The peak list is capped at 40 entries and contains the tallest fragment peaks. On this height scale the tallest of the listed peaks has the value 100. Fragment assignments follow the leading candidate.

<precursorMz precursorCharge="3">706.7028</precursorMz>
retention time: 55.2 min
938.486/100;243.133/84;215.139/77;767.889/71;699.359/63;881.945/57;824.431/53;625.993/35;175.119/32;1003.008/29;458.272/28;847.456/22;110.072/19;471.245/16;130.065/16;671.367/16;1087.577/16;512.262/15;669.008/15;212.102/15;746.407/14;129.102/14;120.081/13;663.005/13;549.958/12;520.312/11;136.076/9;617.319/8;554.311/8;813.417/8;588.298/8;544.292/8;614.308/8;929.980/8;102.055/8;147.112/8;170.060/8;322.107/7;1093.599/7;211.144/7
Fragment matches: y1 (175.119) | y7 (813.417) | y10++ (614.308) | y12++ (699.359) | y13++ (767.889) | y14++ (824.431) | y15++ (881.945) | y15+++ (588.298) | y16++ (938.486) | y16+++ (625.993) | y17++ (1003.008) | y17+++ (669.008) | b2 (243.133) | b4 (471.245) | y16-NH3++ (929.980) | a2 (215.139) | E immonium (102.055) | H immonium (110.072)
Ranking: {"LELDLHGLREETSAHIER": 0.99}
Mods: none; Formula: C90H148N28O31; Calculated monoisotopic mass: 2117.0865 Da; Precursor error: +0.0 ppm; Backbone bonds with an ion: 9 of 17

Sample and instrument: Source organism: Homo sapiens. Sample details: material: ejaculated spermatozoa. Digestion enzyme: trypsin. The fragments were produced by HCD.